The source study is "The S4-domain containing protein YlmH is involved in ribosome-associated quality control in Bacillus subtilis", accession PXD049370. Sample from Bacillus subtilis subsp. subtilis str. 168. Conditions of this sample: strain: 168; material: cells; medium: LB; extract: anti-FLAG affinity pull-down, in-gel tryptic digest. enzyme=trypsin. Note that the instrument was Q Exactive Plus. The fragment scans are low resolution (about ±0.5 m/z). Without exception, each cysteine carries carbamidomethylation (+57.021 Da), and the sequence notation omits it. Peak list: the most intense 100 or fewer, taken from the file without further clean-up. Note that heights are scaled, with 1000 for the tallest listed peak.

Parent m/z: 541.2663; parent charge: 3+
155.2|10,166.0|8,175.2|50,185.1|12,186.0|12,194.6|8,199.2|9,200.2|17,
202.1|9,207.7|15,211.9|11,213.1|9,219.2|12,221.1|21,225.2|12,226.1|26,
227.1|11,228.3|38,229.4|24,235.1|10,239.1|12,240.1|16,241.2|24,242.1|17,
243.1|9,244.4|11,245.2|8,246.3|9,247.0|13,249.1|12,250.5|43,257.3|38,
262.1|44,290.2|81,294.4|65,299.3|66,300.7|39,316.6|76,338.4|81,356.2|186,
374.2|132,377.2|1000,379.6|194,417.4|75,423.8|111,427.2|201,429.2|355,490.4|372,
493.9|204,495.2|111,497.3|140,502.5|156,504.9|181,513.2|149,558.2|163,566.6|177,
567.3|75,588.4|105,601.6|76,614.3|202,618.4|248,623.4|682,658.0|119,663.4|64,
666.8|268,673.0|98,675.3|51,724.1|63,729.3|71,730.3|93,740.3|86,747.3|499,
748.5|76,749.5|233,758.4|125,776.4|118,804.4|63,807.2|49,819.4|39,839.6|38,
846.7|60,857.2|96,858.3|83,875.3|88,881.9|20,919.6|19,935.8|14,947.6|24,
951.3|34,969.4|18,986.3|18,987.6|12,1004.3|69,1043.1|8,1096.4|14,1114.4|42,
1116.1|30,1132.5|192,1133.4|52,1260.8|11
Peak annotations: 175.2 is y1, 290.2 is y2, 377.2 is y3, 490.4 is y4, 618.4 is y5, 747.3 is y6, 374.2 is y6(2+), 423.8 is y7(2+), 947.6 is y8, 588.4 is b5, 675.3 is b6, 338.4 is b6(2+), 776.4 is b7, 875.3 is b8, 1004.3 is b9, 1132.5 is b10, 623.4 is b11(2+), 666.8 is b12(2+), 729.3 is y6-H2O, 730.3 is y6-NH3, 758.4 is b7-H2O, 379.6 is b7-H2O(2+), 429.2 is b8-H2O(2+), 493.9 is b9-H2O(2+), 614.3 is b11-H2O(2+), 658.0 is b12-H2O(2+), 748.5 is y6+i, 1133.4 is b10+i
Best match: LQTMNSTVEQLSDR
Match confidence: very strong, 99%
Alternative assignments: none in contention
Calculated monoisotopic mass: 1620.7777 Da; Precursor error: -0.4 ppm; Matched intensity: 61%; Backbone bonds with an ion: 9 of 13; Species: Bacillus subtilis; Measured neutral mass: 1620.777 Da; Residues whose order the peaks leave open: L1-N5